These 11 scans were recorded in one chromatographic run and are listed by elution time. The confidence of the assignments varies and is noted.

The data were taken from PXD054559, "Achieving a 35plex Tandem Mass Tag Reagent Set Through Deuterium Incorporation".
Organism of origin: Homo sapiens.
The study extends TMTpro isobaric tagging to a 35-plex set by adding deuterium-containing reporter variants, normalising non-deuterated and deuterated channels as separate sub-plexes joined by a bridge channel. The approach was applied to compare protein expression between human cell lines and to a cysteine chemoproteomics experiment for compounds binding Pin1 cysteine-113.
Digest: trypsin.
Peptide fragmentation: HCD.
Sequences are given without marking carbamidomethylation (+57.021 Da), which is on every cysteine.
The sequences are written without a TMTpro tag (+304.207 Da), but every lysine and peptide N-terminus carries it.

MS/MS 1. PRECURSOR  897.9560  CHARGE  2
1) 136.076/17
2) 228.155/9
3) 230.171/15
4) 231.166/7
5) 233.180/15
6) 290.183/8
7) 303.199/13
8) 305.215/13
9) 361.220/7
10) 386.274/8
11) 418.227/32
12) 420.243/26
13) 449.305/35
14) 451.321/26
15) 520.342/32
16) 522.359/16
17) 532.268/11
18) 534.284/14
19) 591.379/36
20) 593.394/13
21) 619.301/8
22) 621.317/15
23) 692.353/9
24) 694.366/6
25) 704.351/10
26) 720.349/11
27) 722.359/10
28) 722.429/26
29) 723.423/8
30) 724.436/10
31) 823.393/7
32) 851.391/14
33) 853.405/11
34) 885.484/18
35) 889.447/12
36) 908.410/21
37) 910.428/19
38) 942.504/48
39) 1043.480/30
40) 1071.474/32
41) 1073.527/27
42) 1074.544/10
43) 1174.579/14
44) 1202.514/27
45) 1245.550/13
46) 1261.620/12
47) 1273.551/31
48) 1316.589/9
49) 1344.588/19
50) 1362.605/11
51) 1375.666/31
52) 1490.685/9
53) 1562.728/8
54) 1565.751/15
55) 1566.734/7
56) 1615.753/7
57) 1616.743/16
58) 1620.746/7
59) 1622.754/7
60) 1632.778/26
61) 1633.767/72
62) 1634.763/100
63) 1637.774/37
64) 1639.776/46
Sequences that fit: unidentified
Observed mass: 1793.897 Da

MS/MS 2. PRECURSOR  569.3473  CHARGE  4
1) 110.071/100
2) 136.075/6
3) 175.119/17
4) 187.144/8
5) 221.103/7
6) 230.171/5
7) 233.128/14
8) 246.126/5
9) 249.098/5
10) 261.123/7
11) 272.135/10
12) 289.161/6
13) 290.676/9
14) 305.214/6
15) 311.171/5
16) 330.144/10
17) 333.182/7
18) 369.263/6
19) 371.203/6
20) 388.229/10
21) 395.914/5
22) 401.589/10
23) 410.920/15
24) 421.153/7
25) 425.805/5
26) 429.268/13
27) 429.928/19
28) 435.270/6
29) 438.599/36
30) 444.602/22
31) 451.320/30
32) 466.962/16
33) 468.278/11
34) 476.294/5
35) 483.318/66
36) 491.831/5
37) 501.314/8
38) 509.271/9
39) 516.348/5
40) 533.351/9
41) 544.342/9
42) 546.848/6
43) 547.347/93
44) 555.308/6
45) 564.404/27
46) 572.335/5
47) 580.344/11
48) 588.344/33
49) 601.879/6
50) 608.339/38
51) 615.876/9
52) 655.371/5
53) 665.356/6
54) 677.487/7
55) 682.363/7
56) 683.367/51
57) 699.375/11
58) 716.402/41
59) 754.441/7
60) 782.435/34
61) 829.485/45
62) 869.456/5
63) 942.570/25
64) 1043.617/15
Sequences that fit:
- KIDQHTLLQSIVNR via the M+1 peak (prob. 99%)
Intensity explained: 52%
Bond coverage: 13 of 13
Source protein: Trinucleotide repeat-containing gene 6A protein (TNRC6A, Q8NDV7)
Position in protein: 697-710
Observed mass: 2273.360 Da (M+1 peak)
Residues the ladder does not order: none
Marked peaks:
* 110.071 = H immonium
* 175.119 = y1+
* 272.135 = y2-NH3+
* 289.161 = y2+
* 305.214 = cleaved tag
* 369.263 = b1++
* 371.203 = y3-NH3+
* 388.229 = y3+
* 410.920 = b5+++
* 425.805 = b2++
* 444.602 = b6+++
* 483.318 = b3++
* 501.314 = y4+
* 547.347 = b4++
* 588.344 = y5+
* 615.876 = b5++
* 699.375 = y6-NH3+
* 716.402 = y6+
* 829.485 = y7+
* 942.570 = y8+
* 1043.617 = y9+

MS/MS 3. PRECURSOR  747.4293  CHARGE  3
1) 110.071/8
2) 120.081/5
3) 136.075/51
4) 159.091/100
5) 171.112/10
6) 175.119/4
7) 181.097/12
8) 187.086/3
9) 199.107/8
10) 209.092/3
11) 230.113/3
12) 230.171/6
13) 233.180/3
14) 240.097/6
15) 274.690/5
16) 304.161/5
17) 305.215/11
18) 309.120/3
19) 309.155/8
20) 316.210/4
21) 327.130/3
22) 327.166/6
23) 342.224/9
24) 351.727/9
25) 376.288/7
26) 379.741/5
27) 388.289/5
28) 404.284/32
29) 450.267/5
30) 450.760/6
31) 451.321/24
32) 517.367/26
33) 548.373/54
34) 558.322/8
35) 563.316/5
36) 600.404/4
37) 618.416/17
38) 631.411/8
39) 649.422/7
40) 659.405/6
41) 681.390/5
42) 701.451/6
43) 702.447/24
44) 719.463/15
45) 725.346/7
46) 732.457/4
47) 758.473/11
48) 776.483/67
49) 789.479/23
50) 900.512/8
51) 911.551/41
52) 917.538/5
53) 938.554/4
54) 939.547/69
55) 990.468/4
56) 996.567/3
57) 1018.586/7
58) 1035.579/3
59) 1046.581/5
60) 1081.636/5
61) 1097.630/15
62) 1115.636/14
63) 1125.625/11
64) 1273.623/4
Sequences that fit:
- VLTTGYWPTQSAT(-h2o)PK (prob. 85%)
Intensity explained: 85%
Bond coverage: 14 of 14
Source protein: Cullin-3 (CUL3, Q13618)
Position in protein: 507-521
Observed mass: 2239.266 Da
Residues the ladder does not order: none
Marked peaks:
* 136.075 = Y immonium
* 159.091 = W immonium
* 171.112 = internal PT-CO
* 181.097 = internal T(-h2o)P
* 199.107 = internal PT
* 230.113 = internal TQ
* 274.690 = y2++
* 305.215 = cleaved tag
* 309.155 = internal PTQ-H2O
* 316.210 = y3++
* 327.166 = internal PTQ
* 351.727 = y4++
* 376.288 = a1+
* 404.284 = b1+
* 450.267 = y6-H2O++
* 450.760 = y6-NH3++
* 451.321 = y1+
* 517.367 = b2+
* 548.373 = y2+
* 558.322 = y8++
* 600.404 = b3-H2O+
* 618.416 = b3+
* 631.411 = y3+
* 701.451 = b4-H2O+
* 702.447 = y4+
* 719.463 = b4+
* 758.473 = b5-H2O+
* 776.483 = b5+
* 789.479 = y5+
* 900.512 = y6-NH3+
* 911.551 = a6+
* 917.538 = y6+
* 939.547 = b6+
* 1018.586 = y7+
* 1097.630 = y8-H2O+
* 1115.636 = y8+
* 1125.625 = b7+

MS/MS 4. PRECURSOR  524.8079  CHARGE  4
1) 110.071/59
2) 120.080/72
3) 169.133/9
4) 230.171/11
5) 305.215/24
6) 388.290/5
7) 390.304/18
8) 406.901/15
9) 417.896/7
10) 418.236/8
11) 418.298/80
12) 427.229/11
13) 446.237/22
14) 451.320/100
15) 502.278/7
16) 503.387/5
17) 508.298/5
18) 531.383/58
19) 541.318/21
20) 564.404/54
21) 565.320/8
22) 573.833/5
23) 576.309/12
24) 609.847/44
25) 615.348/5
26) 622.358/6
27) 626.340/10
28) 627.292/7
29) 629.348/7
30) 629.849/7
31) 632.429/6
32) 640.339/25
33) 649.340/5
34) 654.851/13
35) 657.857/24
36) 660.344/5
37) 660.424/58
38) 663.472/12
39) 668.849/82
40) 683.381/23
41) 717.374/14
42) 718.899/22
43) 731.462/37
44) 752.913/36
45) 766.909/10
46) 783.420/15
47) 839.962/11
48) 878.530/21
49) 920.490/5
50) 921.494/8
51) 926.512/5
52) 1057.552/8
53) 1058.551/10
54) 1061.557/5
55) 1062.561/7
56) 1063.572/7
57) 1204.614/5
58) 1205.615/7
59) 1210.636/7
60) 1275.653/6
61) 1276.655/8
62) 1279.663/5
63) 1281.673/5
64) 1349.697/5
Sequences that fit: not identified
Observed mass: 2095.202 Da

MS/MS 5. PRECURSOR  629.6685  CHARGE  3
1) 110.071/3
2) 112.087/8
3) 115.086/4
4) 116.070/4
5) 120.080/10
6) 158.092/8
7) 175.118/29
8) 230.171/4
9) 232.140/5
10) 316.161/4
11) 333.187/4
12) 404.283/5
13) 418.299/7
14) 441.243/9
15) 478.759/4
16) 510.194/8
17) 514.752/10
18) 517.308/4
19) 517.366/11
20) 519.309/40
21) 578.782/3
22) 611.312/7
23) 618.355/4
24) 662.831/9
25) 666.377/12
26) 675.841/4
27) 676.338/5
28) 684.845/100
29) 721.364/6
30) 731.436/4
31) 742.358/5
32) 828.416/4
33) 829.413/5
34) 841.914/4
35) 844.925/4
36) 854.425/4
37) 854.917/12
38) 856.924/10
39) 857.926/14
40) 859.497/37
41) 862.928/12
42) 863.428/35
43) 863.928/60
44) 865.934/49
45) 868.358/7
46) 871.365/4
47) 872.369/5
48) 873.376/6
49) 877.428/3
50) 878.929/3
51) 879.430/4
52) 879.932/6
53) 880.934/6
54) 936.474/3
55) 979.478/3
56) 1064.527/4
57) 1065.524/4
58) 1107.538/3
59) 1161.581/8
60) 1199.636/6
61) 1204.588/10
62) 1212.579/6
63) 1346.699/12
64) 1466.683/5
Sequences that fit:
- VDFPQDQLTALTGR + a sodium ion in place of a proton (+21.982 Da) (site open) (prob. 90%)
Source protein: Malate dehydrogenase, mitochondrial (MDH2, P40926)
Position in protein: 216-229
Observed mass: 1885.984 Da
Marked peaks:
* 112.087 = R-NH3 immonium
* 120.080 = F immonium
* 158.092 = y1-NH3+
* 175.118 = y1+
* 232.140 = y2+
* 316.161 = y3-NH3+
* 333.187 = y3+
* 404.283 = b1+
* 510.194 = internal FPQD(na)
* 517.308 = y5+
* 519.309 = b2+
* 611.312 = y11++
* 618.355 = y6+
* 666.377 = b3+
* 675.841 = y12-H2O++
* 676.338 = y12-NH3++
* 684.845 = y12++
* 731.436 = y7+
* 742.358 = y13++
* 859.497 = y8+
* 979.478 = y9-NH3+
* 1107.538 = y10-NH3+
* 1204.588 = y11-NH3+
* 1466.683 = y13-NH3+

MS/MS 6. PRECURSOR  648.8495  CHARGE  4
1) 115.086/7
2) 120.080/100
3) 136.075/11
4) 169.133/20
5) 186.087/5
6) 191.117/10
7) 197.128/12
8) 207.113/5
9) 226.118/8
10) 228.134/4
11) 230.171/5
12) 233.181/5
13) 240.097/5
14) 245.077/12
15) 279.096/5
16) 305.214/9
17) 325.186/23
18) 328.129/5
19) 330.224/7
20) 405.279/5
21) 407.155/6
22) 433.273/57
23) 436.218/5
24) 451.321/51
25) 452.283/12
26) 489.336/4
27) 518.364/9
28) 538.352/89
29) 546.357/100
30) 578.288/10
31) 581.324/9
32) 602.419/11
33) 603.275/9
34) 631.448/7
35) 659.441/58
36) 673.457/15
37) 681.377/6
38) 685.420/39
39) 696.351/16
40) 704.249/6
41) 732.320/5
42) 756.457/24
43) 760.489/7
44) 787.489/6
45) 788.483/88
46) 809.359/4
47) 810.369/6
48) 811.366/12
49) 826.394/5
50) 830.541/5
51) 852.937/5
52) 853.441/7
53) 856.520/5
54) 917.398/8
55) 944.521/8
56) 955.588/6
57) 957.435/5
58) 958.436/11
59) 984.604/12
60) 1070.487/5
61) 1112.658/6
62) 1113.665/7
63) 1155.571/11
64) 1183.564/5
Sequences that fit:
- QLIEPVQYDEQGMAFSK via the M+1 peak (prob. 99%)
Intensity explained: 75%
Bond coverage: 11 of 16
Source protein: Small ribosomal subunit protein uS9m (MRPS9, P82933)
Position in protein: 255-271
Observed mass: 2591.369 Da (M+1 peak)
Residues the ladder does not order: P5-V6, Y8-Q11, G12-M13
Marked peaks:
* 120.080 = F immonium
* 136.075 = Y immonium
* 169.133 = internal PV-CO
* 186.087 = internal QG
* 197.128 = internal PV
* 228.134 = internal VQ
* 245.077 = internal DE
* 279.096 = internal YD
* 305.214 = cleaved tag
* 325.186 = internal PVQ
* 405.279 = a1+
* 407.155 = internal QYD
* 433.273 = b1+
* 451.321 = y1+
* 518.364 = a2+
* 538.352 = y2+
* 546.357 = b2+
* 603.275 = internal PVQYD
* 631.448 = a3+
* 659.441 = b3+
* 685.420 = y3+
* 732.320 = internal PVQYDE
* 756.457 = y4+
* 760.489 = a4+
* 788.483 = b4+
* 944.521 = y6+
* 984.604 = b6+
* 1112.658 = b7+
* 1113.665 = b7+ 13C

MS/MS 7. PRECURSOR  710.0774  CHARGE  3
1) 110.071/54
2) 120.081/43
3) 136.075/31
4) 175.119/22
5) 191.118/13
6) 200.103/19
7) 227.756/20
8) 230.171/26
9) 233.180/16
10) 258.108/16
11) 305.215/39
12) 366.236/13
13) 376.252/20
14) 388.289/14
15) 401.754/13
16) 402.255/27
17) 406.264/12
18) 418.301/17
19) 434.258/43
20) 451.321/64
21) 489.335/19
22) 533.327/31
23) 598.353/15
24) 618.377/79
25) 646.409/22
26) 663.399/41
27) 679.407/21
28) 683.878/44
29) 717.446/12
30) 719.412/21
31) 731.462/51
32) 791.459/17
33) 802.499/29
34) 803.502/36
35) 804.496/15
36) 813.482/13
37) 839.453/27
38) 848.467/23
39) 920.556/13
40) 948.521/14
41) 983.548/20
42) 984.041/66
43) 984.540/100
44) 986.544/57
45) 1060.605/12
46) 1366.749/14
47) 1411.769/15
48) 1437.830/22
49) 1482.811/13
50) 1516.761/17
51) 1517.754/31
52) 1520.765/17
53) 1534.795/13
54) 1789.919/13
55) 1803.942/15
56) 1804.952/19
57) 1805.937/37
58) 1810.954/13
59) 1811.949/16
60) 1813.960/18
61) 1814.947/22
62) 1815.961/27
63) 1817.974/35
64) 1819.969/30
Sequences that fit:
- EVLASEAILNVPDK with a sodium ion in place of a proton (+21.982 Da); the site is not settled (prob. 90%)
Source protein: CWF19-like protein 1 (CWF19L1, Q69YN2)
Position in protein: 492-505
Observed mass: 2127.210 Da
Marked peaks:
* 305.215 = cleaved tag
* 406.264 = a1+
* 434.258 = b1+
* 451.321 = y1+
* 533.327 = b2+
* 646.409 = b3+
* 663.399 = y3+
* 717.446 = b4+
* 1366.749 = b10+
* 1411.769 = y10+
* 1482.811 = y11+

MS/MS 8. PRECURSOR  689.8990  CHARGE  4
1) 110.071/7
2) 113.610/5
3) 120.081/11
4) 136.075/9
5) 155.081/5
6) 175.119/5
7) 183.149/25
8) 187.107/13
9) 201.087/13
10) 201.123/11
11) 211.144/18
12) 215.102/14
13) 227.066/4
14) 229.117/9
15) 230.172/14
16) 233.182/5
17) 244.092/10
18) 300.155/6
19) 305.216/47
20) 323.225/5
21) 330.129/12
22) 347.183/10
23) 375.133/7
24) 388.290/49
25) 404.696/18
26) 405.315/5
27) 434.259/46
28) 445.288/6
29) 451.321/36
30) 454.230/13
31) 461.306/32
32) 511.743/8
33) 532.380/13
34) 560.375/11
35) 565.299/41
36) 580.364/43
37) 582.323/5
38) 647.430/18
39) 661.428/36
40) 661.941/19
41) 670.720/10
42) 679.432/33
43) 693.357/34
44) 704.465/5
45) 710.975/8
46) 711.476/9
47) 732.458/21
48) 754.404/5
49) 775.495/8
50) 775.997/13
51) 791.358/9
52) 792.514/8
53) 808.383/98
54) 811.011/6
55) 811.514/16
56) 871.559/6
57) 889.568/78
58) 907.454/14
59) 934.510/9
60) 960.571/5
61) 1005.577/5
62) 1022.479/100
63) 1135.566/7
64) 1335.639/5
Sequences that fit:
- EMQDVDLAEVKPLVEK via the M+1 peak (prob. 99%)
Intensity explained: 72%
Bond coverage: 14 of 15
Source protein: Protein NDRG1 (NDRG1, Q92597)
Position in protein: 4-19
Observed mass: 2755.567 Da (M+1 peak)
Residues the ladder does not order: V10-K11
Marked peaks:
* 183.149 = internal PL-CO
* 187.107 = internal DV-CO
* 201.087 = internal AE
* 201.123 = internal DL-CO
* 211.144 = internal PL
* 215.102 = internal DV
* 229.117 = internal DL
* 244.092 = internal QD
* 300.155 = internal DLA
* 305.216 = cleaved tag
* 330.129 = internal DVD
* 375.133 = internal MQD
* 434.259 = b1+
* 445.288 = y5++
* 451.321 = y1+
* 532.380 = internal VK
* 565.299 = b2+
* 580.364 = y2+
* 679.432 = y3+
* 693.357 = b3+
* 710.975 = y7++
* 711.476 = y7++ 13C
* 732.458 = internal AEVK
* 775.495 = y8++
* 775.997 = y8++ 13C
* 791.358 = b4-NH3+
* 792.514 = y4+
* 808.383 = b4+
* 811.011 = y9++
* 811.514 = y9++ 13C
* 871.559 = y5-H2O+
* 889.568 = y5+
* 907.454 = b5+
* 1022.479 = b6+
* 1135.566 = b7+
* 1335.639 = b9+

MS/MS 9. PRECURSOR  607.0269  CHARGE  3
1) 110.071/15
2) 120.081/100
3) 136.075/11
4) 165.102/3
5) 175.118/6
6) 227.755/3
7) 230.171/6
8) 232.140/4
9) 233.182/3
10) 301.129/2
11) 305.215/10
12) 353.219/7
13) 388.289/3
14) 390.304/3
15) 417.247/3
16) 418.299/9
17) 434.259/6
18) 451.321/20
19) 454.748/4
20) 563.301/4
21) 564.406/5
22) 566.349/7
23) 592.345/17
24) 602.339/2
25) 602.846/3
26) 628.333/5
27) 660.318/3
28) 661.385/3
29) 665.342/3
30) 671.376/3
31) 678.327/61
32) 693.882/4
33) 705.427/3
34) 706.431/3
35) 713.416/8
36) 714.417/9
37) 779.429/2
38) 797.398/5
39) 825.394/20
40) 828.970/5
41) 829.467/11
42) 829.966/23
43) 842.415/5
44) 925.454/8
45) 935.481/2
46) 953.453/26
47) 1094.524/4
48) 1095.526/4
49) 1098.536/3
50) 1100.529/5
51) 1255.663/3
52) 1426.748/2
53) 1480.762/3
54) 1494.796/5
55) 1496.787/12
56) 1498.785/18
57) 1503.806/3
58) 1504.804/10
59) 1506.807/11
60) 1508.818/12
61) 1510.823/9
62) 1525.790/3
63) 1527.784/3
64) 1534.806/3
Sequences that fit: unidentified
Observed mass: 1818.059 Da

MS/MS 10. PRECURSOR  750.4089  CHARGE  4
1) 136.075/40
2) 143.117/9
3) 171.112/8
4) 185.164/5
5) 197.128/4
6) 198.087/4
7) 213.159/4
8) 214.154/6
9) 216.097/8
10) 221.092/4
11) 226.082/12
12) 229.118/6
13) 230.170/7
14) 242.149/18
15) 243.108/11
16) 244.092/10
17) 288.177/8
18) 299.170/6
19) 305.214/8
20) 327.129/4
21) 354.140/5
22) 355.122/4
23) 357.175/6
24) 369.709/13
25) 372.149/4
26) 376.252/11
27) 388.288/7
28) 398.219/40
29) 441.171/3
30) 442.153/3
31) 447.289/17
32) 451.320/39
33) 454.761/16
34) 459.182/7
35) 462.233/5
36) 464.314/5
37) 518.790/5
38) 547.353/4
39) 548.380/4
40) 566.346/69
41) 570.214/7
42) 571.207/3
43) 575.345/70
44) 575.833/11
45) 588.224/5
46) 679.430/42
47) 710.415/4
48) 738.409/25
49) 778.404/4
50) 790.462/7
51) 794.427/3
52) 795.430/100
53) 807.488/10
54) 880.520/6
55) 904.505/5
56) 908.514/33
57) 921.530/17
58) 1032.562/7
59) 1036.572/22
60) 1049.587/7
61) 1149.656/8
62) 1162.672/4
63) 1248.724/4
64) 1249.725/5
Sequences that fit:
- AAQYGLQLVESQNELQNQLDK via the M+1 peak (prob. 95%)
Intensity explained: 82%
Bond coverage: 16 of 20
Source protein: Protein Spindly (SPDL1, Q96EA4)
Position in protein: 23-43
Observed mass: 2997.606 Da (M+1 peak)
Residues the ladder does not order: E10-E14
Marked peaks:
* 136.075 = Y immonium
* 143.117 = internal GL-CO
* 171.112 = internal GL
* 185.164 = internal LV-CO
* 198.087 = internal SQ-H2O
* 213.159 = internal LV
* 214.154 = internal LQ-CO
* 216.097 = internal SQ
* 221.092 = internal YG
* 226.082 = internal NE-H2O
* 229.118 = internal VE
* 242.149 = internal LQ
* 243.108 = internal QN
* 244.092 = internal NE
* 299.170 = internal GLQ
* 305.214 = cleaved tag
* 354.140 = internal QNE-H2O
* 357.175 = internal NEL
* 372.149 = internal QNE
* 376.252 = b1+
* 447.289 = b2+
* 451.320 = y1+
* 459.182 = internal ESQN
* 462.233 = internal QYGL
* 547.353 = a3+
* 566.346 = y2+
* 575.345 = b3+
* 679.430 = y3+
* 710.415 = a4+
* 738.409 = b4+
* 778.404 = b5-NH3+
* 790.462 = y4-NH3+
* 795.430 = b5+
* 807.488 = y4+
* 880.520 = a6+
* 904.505 = y5-NH3+
* 908.514 = b6+
* 921.530 = y5+
* 1032.562 = y6-NH3+
* 1036.572 = b7+
* 1049.587 = y6+
* 1149.656 = b8+
* 1162.672 = y7+
* 1248.724 = b9+
* 1249.725 = b9+ 13C

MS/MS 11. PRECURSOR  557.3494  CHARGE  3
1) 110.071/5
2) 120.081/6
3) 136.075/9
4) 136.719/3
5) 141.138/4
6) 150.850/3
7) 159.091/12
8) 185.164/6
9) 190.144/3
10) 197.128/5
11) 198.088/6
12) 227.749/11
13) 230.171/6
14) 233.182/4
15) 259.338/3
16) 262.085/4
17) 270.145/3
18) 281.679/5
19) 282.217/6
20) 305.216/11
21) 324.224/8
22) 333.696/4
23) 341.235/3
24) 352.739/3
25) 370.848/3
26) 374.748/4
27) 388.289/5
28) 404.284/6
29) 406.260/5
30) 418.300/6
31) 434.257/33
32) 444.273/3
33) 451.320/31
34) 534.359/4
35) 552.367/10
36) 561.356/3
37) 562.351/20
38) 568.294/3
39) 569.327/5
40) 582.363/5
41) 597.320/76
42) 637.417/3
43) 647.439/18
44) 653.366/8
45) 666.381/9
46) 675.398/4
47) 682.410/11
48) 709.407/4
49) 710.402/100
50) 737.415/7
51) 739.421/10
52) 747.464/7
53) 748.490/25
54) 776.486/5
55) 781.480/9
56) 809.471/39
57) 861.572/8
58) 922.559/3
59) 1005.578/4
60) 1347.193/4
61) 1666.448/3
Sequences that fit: no reliable match
Observed mass: 1669.026 Da